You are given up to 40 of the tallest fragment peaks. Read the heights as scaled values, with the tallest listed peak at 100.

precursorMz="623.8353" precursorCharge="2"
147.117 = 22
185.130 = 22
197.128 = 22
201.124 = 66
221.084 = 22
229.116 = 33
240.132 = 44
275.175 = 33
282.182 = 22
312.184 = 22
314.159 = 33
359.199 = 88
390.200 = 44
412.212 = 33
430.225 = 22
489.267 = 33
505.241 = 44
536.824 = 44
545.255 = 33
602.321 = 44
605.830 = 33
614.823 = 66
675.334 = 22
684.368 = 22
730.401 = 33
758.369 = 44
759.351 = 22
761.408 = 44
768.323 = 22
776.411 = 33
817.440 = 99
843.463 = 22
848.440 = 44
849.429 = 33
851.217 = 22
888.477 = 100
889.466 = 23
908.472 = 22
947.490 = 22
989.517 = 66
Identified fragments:
| m/z | ion |
|---|---|
| 275.175 | y2+ |
| 390.200 | y3+ |
| 489.267 | y4+ |
| 730.401 | y6+ |
| 817.440 | y7+ |
| 888.477 | y8+ |
| 989.517 | y9+ |
| 359.199 | b4+ |
| 430.225 | b5+ |
| 240.132 | b3-H2O+ |
| 412.212 | b5-H2O+ |
| 614.823 | p-H2O++ |
| 201.124 | internal SL |
Proposed peptide: GSLTASQLVDQK - confident
Error: -0.3 ppm
Matched intensity: 48%
From protein: Beta-galactosidase (CEY00_Acc12936, A0A2R6QUL1)
Residues: 452-463
Protein's organism: Actinidia chinensis
Residues whose order the peaks leave open: G1-L3, Q7-L8, Q11-K12

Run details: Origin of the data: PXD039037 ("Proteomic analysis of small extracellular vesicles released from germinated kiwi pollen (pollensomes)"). This sample is of Actinidia chinensis origin. Conditions of this sample: material: extracellular vesicles from pollen; treatment: germinated pollen; medium: germination medium (10% sucrose, boric acid, calcium nitrate). Proteolysis was carried out with trypsin. Spectrometer: TripleTOF 6600.